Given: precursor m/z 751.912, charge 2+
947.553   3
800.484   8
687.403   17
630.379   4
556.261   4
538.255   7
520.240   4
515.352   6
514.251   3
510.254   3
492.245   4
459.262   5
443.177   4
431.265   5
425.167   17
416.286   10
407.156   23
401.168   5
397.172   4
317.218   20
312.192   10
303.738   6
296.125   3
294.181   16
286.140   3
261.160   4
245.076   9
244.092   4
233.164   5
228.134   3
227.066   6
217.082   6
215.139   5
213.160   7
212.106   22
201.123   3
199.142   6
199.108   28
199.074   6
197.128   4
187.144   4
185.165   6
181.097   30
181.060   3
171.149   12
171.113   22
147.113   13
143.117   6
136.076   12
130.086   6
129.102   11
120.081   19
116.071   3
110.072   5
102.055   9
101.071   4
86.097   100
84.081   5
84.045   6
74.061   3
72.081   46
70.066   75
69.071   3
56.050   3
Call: EDPTLFLGDVVGLK
Confidence: 99%
Elemental formula: C69H111N15O22 | Share of listed intensity explained: 81% | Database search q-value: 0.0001 | Neutral mass: 1501.809 Da | Order not shown by the fragments: E1-D2, P3-T4, G12-L13
Fragment assignments:
y(1) +K	147.113
y(3) +GL	317.218
y(4) +V	416.286
y(5) +V	515.352
y(6) +D	630.379
y(7) +G	687.403
y(8) +L	800.484
y(9) +F	947.553
b(2) +ED	245.076
b(4) +PT	443.177
b(5) +L	556.261
y(1)-H2O	129.102
y(1)-NH3	130.086
b(2)-H2O	227.066
b(4)-H2O	425.167
b(5)-H2O	538.255
a(1)	102.055
a(2)	217.082
int. LG-CO	143.117
int. LG	171.113
int. VV-CO	171.149
int. PT-H2O	181.097
int. TL-CO	187.144
int. TL-H2O	197.128
int. PT	199.108
int. VV	199.142
int. TL	215.139
int. LF-CO	233.164
int. LF	261.160
int. LGD	286.140
int. PTL-H2O	294.181
int. PTL	312.192
int. LFLG	431.265
int. PTLF	459.262
imm. P	70.066
imm. V	72.081
imm. T	74.061
imm. E-H2O	84.045
imm. K-NH3	84.081
imm. L/I	86.097
imm. F	120.081

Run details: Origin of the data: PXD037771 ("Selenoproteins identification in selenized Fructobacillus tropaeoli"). Sample species: Fructobacillus tropaeoli. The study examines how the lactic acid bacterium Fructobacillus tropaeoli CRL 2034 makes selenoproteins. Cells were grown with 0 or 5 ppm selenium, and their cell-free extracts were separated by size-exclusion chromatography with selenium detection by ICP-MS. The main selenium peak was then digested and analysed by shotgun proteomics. Recorded for this sample: strain: CRL 2034; material: cell-free extract; medium: MRSf; time: 24 h growth; extract: size-exclusion chromatography selenium peak fraction, trypsin digest. The digesting enzyme was trypsin. Which instrument and fragmentation? Q Exactive HF and HCD.